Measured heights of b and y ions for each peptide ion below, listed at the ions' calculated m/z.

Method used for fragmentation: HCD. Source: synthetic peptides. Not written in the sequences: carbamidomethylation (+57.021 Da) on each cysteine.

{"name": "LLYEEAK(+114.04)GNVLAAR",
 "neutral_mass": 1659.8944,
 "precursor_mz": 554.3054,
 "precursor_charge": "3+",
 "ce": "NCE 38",
 "peaks": [[175.119,180,"y1"],[227.175,230,"b2"],[246.156,110,"y2"],[317.193,350,"y3"],[390.239,20,"b3"],[430.277,579,"y4"],[471.778,50,"y8(2+)"],[507.296,20,"y9(2+)"],[529.346,200,"y5"],[643.389,170,"y6"],[700.410,999,"y7"],[942.548,240,"y8"],[1013.585,210,"y9"],[1142.628,150,"y10"],[1271.670,50,"y11"]]}

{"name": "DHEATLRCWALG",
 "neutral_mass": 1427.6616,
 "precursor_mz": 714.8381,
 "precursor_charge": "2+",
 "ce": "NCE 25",
 "peaks": [[189.123,50,"y2"],[253.093,280,"b2"],[260.160,10,"y3"],[382.136,160,"b3"],[453.173,70,"b4"],[492.222,20,"b8(2+)"],[554.221,30,"b5"],[585.261,210,"b9(2+)"],[606.270,10,"y5"],[620.780,999,"b10(2+)"],[657.325,90,"y11(2+)"],[667.305,20,"b6"],[677.322,559,"b11(2+)"],[762.372,60,"y6"],[823.406,30,"b7"],[875.456,60,"y7"],[976.503,130,"y8"],[983.436,40,"b8"],[1047.540,200,"y9"],[1169.516,40,"b9"],[1176.583,270,"y10"],[1240.553,100,"b10"]]}

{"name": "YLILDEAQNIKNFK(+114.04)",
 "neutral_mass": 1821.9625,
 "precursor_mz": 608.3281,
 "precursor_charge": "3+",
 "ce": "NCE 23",
 "peaks": [[261.156,80,"y1"],[277.155,460,"b2"],[390.239,130,"b3"],[408.224,30,"y2"],[522.267,30,"y3"],[538.796,30,"y8(2+)"],[603.317,60,"y9(2+)"],[618.350,10,"b5"],[650.362,100,"y4"],[651.359,20,"b11(2+)"],[660.831,260,"y10(2+)"],[708.380,30,"b12(2+)"],[717.373,559,"y11(2+)"],[747.392,20,"b6"],[763.446,30,"y5"],[773.915,999,"y12(2+)"],[818.429,10,"b7"],[830.457,90,"y13(2+)"],[877.489,50,"y6"],[1005.548,20,"y7"],[1060.531,10,"b9"],[1076.585,10,"y8"],[1320.654,10,"y10"]]}

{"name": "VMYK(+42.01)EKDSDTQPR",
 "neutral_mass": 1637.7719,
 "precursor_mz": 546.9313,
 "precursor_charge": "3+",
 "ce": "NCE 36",
 "peaks": [[175.119,50,"y1"],[231.116,150,"b2"],[272.172,310,"y2"],[400.230,80,"y3"],[473.733,120,"y8(2+)"],[501.278,679,"y4"],[538.254,60,"y9(2+)"],[616.305,150,"y5"],[623.307,799,"y10(2+)"],[703.337,500,"y6"],[704.839,999,"y11(2+)"],[770.359,500,"y12(2+)"],[818.364,719,"y7"],[946.459,579,"y8"],[1075.501,829,"y9"],[1245.607,110,"y10"],[1408.670,30,"y11"]]}

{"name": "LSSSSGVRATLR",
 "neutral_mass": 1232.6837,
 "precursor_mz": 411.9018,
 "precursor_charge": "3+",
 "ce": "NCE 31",
 "peaks": [[175.119,110,"y1"],[201.123,50,"b2"],[288.203,10,"y2"],[386.743,20,"y7(2+)"],[430.259,40,"y8(2+)"],[460.288,40,"y4"],[473.775,80,"y9(2+)"],[517.291,589,"y10(2+)"],[560.807,999,"y11(2+)"],[946.495,20,"b10"]]}

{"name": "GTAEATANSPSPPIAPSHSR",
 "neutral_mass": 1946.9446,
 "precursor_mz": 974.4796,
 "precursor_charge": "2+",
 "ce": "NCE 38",
 "peaks": [[159.076,10,"b2"],[175.119,60,"y1"],[230.114,20,"b3"],[262.151,90,"y2"],[359.156,70,"b4"],[399.210,70,"y3"],[430.193,70,"b5"],[486.242,40,"y4"],[531.241,60,"b6"],[583.295,619,"y5"],[602.278,20,"b7"],[654.332,350,"y6"],[767.416,20,"y7"],[803.353,20,"b9"],[864.469,220,"y8"],[961.521,709,"y9"],[1048.553,130,"y10"],[1145.606,999,"y11"],[1232.638,310,"y12"],[1346.681,240,"y13"],[1417.718,120,"y14"],[1518.766,60,"y15"]]}

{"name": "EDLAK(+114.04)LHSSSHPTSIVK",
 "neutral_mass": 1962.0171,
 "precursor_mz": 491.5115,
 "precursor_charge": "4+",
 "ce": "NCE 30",
 "peaks": [[147.113,559,"y1"],[245.077,210,"b2"],[246.181,130,"y2"],[261.157,30,"y7(3+)"],[322.703,999,"y6(2+)"],[358.161,20,"b3"],[359.265,40,"y3"],[391.232,70,"y7(2+)"],[393.875,120,"y11(3+)"],[431.570,170,"y12(3+)"],[434.748,30,"y8(2+)"],[446.297,120,"y4"],[478.264,60,"y9(2+)"],[512.283,360,"y13(3+)"],[521.780,390,"y10(2+)"],[535.962,809,"y14(3+)"],[547.345,210,"y5"],[573.656,320,"y15(3+)"],[590.309,370,"y11(2+)"],[606.311,50,"b16(3+)"],[611.999,200,"y16(3+)"],[644.398,689,"y6"],[646.852,280,"y12(2+)"],[660.321,20,"b11(2+)"],[671.336,20,"b5"],[767.920,80,"y13(2+)"],[781.457,30,"y7"],[803.439,140,"y14(2+)"],[955.521,20,"y9"],[1042.553,50,"y10"]]}

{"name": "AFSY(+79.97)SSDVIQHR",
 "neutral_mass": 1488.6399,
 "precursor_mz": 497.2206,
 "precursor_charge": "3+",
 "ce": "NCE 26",
 "peaks": [[175.119,50,"y1"],[219.113,110,"b2"],[277.164,40,"y4(2+)"],[306.145,10,"b3"],[312.178,90,"y2"],[326.698,50,"y5(2+)"],[427.728,20,"y7(2+)"],[440.236,220,"y3"],[471.244,80,"y8(2+)"],[553.320,180,"y4"],[592.758,110,"y9(2+)"],[636.274,999,"y10(2+)"],[652.389,50,"y5"],[709.809,100,"y11(2+)"],[767.416,50,"y6"],[838.266,40,"b7"],[854.448,30,"y7"],[937.334,10,"b8"],[941.480,70,"y8"]]}

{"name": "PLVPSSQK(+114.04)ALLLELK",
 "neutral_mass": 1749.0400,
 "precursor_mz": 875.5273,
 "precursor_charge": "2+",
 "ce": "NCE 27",
 "peaks": [[147.113,20,"y1"],[211.144,460,"b2"],[260.197,70,"y2"],[310.213,270,"b3"],[389.239,50,"y3"],[502.324,50,"y4"],[615.408,30,"y5"],[628.882,20,"y10(2+)"],[672.398,20,"y11(2+)"],[720.925,999,"y12(2+)"],[728.492,30,"y6"],[745.932,10,"b13(2+)"],[770.459,270,"y13(2+)"],[799.529,30,"y7"],[802.475,20,"b14(2+)"],[951.526,10,"b8"],[1041.667,30,"y8"],[1135.647,10,"b10"],[1169.725,20,"y9"],[1248.731,20,"b11"],[1256.757,30,"y10"],[1343.789,20,"y11"],[1361.815,20,"b12"],[1440.842,639,"y12"],[1490.858,20,"b13"],[1539.911,30,"y13"]]}

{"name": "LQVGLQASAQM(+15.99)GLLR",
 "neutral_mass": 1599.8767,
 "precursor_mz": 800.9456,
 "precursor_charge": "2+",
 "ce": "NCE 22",
 "peaks": [[175.119,161,"y1"],[242.150,644,"b2"],[288.203,193,"y2"],[341.218,290,"b3"],[398.240,226,"b4"],[458.309,129,"y4"],[511.324,290,"b5"],[605.344,161,"y5"],[630.840,32,"y12(2+)"],[639.382,258,"b6"],[680.374,999,"y13(2+)"],[710.420,258,"b7"],[733.403,193,"y6"],[744.404,97,"y14(2+)"],[797.452,97,"b8"],[804.440,258,"y7"],[868.489,64,"b9"],[891.472,677,"y8"],[962.509,709,"y9"],[996.547,64,"b10"],[1090.567,580,"y10"],[1143.583,64,"b11"],[1203.651,129,"y11"],[1260.673,548,"y12"],[1313.688,97,"b13"],[1359.741,419,"y13"],[1426.772,97,"b14"]]}

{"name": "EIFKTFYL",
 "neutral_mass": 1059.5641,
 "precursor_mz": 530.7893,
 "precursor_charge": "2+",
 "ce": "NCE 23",
 "peaks": [[132.102,999,"y1"],[243.134,270,"b2"],[295.165,559,"y2"],[409.726,170,"y6(2+)"],[442.234,60,"y3"],[466.268,30,"y7(2+)"],[518.297,30,"b4"],[543.281,70,"y4"],[619.345,30,"b5"],[671.376,300,"y5"],[766.413,110,"b6"],[818.445,859,"y6"],[929.477,220,"b7"]]}

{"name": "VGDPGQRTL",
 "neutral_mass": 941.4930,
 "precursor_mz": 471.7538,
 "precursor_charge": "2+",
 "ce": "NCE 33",
 "peaks": [[132.102,10,"y1"],[157.097,100,"b2"],[272.124,140,"b3"],[336.195,629,"y6(2+)"],[389.251,40,"y3"],[393.709,30,"y7(2+)"],[517.309,60,"y4"],[574.331,310,"y5"],[671.383,999,"y6"],[786.410,40,"y7"],[843.432,110,"y8"]]}

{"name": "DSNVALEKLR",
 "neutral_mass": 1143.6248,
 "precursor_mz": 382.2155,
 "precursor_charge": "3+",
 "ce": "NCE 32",
 "peaks": [[175.119,480,"y1"],[203.066,150,"b2"],[208.653,20,"y3(2+)"],[273.174,40,"y4(2+)"],[288.203,350,"y2"],[317.109,40,"b3"],[329.716,410,"y5(2+)"],[365.235,669,"y6(2+)"],[414.769,220,"y7(2+)"],[416.178,20,"b4"],[416.298,480,"y3"],[471.790,60,"y8(2+)"],[515.306,50,"y9(2+)"],[545.341,819,"y4"],[658.425,719,"y5"],[729.462,999,"y6"],[828.530,90,"y7"]]}

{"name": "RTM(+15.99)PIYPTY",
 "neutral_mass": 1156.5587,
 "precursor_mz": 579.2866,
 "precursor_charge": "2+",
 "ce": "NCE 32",
 "peaks": [[182.081,190,"y1"],[283.129,170,"y2"],[308.168,120,"b5(2+)"],[380.182,370,"y3"],[389.699,30,"b6(2+)"],[405.191,130,"b3"],[543.245,50,"y4"],[615.328,340,"b5"],[778.392,999,"b6"],[976.492,90,"b8"]]}